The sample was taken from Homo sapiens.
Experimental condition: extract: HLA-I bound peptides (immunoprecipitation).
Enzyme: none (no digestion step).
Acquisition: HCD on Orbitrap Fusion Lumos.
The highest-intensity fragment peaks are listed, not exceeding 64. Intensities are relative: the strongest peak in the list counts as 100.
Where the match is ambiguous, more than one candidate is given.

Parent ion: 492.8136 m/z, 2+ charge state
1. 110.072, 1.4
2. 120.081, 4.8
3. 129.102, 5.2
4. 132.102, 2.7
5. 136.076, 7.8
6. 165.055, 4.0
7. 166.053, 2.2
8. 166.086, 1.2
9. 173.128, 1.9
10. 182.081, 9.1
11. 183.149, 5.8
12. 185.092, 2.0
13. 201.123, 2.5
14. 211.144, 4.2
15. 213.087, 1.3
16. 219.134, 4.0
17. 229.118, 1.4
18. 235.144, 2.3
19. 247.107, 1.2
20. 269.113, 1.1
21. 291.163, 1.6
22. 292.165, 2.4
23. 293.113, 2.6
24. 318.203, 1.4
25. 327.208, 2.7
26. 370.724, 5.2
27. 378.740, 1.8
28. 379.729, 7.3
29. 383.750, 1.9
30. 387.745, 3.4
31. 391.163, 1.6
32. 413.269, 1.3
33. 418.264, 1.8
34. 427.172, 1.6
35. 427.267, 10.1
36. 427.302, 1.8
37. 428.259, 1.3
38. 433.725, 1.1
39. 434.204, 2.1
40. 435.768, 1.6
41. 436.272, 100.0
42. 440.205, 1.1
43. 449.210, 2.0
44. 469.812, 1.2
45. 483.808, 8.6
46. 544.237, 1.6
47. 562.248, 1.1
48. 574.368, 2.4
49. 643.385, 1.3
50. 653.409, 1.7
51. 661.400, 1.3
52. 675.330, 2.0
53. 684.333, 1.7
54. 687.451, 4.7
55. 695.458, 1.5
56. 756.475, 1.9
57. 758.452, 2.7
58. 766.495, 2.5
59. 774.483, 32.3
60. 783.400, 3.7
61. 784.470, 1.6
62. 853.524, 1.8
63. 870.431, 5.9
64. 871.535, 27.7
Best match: LPSIRKASL
Assignment confidence: 99%
Calculated mass: 983.6128 Da | Error: -0.1 ppm | Bonds covered: 8 of 8 | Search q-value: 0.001 | From protein: E3 ubiquitin-protein ligase HECTD1 (HECTD1, Q9ULT8) | Protein positions: 537-545 | Residues the ladder does not order: none
Peak annotations: 436.272: y8++, 774.483: y7+, 871.535: y8+, 427.267: b8++, 483.808: precursor-H2O++, 183.149: a2+, 687.451: y6+, 211.144: b2+, 219.134: y2+, 387.745: y7++, 132.102: y1+, 766.495: b7+, 201.123: y2-H2O+, 574.368: y5+, 185.092: internal-PS, 756.475: y7-H2O+, 383.750: b7++, 418.264: y4+, 378.740: y7-H2O++, 853.524: b8+, 653.409: internal-PSIRKA, 695.458: b6+